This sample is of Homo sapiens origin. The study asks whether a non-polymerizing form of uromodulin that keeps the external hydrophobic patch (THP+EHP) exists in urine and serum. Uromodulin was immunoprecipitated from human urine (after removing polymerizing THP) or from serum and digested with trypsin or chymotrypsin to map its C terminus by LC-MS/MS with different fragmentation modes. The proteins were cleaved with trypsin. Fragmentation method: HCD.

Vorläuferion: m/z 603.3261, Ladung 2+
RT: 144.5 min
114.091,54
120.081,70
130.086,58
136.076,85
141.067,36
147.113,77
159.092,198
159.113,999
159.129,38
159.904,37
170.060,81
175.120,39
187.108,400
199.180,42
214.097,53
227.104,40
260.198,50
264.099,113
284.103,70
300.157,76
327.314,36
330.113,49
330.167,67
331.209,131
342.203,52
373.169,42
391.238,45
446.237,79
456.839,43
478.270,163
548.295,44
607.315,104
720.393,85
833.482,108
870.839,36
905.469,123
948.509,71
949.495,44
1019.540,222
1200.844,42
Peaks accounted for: 130.086 [y1-17]; 147.113 [y1]; 159.113 [a2]; 187.108 [b2]; 260.198 [y2]; 300.157 [ADL internal]; 330.167 [IES internal]; 342.203 [DLI internal]; 373.169 [b4]; 391.238 [y3]; 478.270 [y4]; 607.315 [y5]; 720.393 [y6]; 833.482 [y7]; 948.509 [y8]; 1019.540 [y9]
Best candidate: SVADLIESMLK, probability 0.99
Modifications: none
Molecular formula: C52H92N12O18S
Theoretical neutral mass: 1204.6373 Da
Explained intensity: 62%
Bond coverage: 9 of 10
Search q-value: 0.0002
Protein: L-lactate dehydrogenase B chain (LDHB, P07195)
Residues: 256-266
Organism: Homo sapiens
Measured neutral mass: 1204.638 Da
Peptide ends: one end was not made by the enzyme